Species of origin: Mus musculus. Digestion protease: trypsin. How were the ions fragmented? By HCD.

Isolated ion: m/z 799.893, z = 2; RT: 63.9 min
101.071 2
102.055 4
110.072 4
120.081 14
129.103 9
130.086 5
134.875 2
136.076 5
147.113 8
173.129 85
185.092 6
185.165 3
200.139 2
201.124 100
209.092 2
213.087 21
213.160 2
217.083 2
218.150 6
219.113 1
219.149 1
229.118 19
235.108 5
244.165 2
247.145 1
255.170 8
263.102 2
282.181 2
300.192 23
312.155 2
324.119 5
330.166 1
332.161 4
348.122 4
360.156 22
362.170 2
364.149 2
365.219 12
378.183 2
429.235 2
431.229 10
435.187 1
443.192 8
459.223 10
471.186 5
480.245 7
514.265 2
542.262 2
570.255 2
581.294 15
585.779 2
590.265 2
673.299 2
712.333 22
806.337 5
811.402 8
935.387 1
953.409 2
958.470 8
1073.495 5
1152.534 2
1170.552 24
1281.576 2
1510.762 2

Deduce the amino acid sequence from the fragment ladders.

Neutral precursor mass: 1597.771 Da, from m/z 799.893 at charge 2+.

y ions: C-terminus first, starting mass water plus a proton (19.018):
y1 147.113: +128.095 = K
y2 218.150: +71.037 = A
y3 365.219: +147.069 = F
y4 480.245: +115.026 = D
y5 581.294: +101.049 = T
y6 712.333: +131.039 = M
y7 811.402: +99.069 = V
y8 958.470: +147.068 = F
y9 1073.495: +115.025 = D
y10 1170.552: +97.057 = P
Final y -> MH+: 428.23 = a stretch of undetermined residues

b series, read from the N-terminus, beginning at a proton (1.007):
b2 201.124: +200.117 = possibly L/I + S, or T + V (order not shown)
b3 300.192: +99.068 = V
b4 429.235: +129.043 = E

What the steps support is {200.117}VEPDFVMTDFAK; they leave the rest open.

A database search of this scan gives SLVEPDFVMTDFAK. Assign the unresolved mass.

The gap of 200.117 is SL, calculated 200.116.
Its calculated mass is 1597.770 Da, and the precursor gives 1597.771.

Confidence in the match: near certain
Peaks accounted for:
mz,ion
102.06,imm E
120.08,imm F
129.10,y1-H2O+
130.09,y1-NH3+
147.11,y1+
173.13,a2+
185.09,int PD-CO
185.17,int LV-CO
200.14,y2-H2O+
201.12,b2+
213.09,int PD
213.16,int LV
217.08,int TD
218.15,y2+
219.11,int FA
219.15,int FV-CO
229.12,int VE
235.11,int DF-CO
247.15,int FV
263.10,int DF
282.18,b3-H2O+
300.19,b3+
332.16,int VMT
348.12,int MTD
360.16,int PDF
362.17,int DFV
364.15,int TDF
365.22,y3+
378.18,int FVM
429.24,b4+
435.19,int TDFA
459.22,int PDFV
480.25,y4+
581.29,y5+
585.78,y10++
590.27,int PDFVM
712.33,y6+
811.40,y7+
958.47,y8+
1073.50,y9+
1152.53,y10-H2O+
1170.55,y10+
1281.58,y11-H2O+